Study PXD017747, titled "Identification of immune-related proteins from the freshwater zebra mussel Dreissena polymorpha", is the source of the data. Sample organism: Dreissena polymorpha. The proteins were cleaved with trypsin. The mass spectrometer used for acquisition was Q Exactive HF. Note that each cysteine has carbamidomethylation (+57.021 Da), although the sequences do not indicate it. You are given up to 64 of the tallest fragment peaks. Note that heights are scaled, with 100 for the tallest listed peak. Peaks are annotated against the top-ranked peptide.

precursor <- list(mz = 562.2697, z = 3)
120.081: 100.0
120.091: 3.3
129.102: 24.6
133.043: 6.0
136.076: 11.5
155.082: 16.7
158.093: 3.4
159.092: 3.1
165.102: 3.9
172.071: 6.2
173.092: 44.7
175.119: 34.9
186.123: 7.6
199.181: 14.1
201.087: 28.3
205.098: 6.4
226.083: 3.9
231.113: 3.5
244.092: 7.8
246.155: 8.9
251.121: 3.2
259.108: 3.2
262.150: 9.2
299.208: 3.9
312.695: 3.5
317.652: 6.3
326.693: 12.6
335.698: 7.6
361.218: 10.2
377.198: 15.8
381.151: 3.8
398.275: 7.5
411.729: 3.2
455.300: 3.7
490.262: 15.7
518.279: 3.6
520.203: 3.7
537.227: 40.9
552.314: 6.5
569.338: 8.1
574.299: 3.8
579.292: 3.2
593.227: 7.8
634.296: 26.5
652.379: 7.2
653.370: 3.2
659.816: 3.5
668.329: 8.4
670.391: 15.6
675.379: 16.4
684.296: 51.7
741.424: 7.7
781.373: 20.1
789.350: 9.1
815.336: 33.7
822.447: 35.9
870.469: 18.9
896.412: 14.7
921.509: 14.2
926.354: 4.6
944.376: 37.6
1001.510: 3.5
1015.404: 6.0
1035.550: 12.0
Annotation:
175.12,y1 +R
246.16,y2 +A
377.20,y3 +M
537.23,y4 +C
684.30,y5 +F
815.34,y6 +M
944.38,y7 +E
1015.40,y8 +A
299.21,b3 +KAV
398.28,b4 +V
455.30,b5 +G
569.34,b6 +N
670.39,b7 +T
335.70,b7^2
741.42,b8 +A
870.47,b9 +E
1001.51,b10 +M
158.09,y1-NH3
520.20,y4-NH3
926.35,y7-H2O
552.31,b6-NH3
652.38,b7-H2O
653.37,b7-NH3
326.69,b7-H2O^2
155.08,internal TA-H2O
172.07,internal GN
173.09,internal TA
201.09,internal AE
120.08,immonium F
133.04,immonium C(cam)
Candidate: KAVVGNTAEMFCMAR (99%)
PTMs: only the fixed ones; Formula: C70H117N21O21S3; Precursor mass error: -1.3 ppm; Share of listed intensity explained: 63%; Bonds covered: 12 of 14; Precursor neutral mass: 1683.787 Da; Residues whose order the peaks leave open: K1-V3